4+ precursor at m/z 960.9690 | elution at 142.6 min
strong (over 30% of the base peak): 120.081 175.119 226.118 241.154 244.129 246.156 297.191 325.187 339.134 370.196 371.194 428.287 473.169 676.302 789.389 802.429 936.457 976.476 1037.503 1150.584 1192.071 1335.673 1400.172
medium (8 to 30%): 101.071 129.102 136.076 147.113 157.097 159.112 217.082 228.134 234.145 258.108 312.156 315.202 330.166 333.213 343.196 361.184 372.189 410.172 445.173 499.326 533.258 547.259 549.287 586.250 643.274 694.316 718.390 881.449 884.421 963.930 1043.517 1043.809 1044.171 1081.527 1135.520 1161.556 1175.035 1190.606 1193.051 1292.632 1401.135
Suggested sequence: VGSVQELSELSETVLETLHDAM[+15.9949]HETLC[+71.0371]PGVTDVSK [weak, 40%]
Neutral mass: 3839.847 Da
Interpreted peaks:
101.071	imm Q
129.102	a2
147.113	y1
157.097	b2
226.118	b3-H2O
234.145	y2
244.129	b3
312.156	int. ELS-H2O
315.202	y3-H2O
325.187	b4-H2O
330.166	int. ELS
333.213	y3
343.196	b4
371.194	int. QEL
372.189	int. GSVQ
549.287	y5
802.429	y8
884.421	b24^3+
963.930	y17^2+
976.476	y9
1135.520	y20^2+
1190.606	y11
1192.071	y21^2+
1400.172	y25^2+

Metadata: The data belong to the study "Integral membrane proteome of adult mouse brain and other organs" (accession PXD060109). The sample derives from Mus musculus. Recorded for this sample: genotype: wild type; material: skeletal muscle; extract: integral membrane fraction (carbonate-extracted); time: adult. The digestion used trypsin.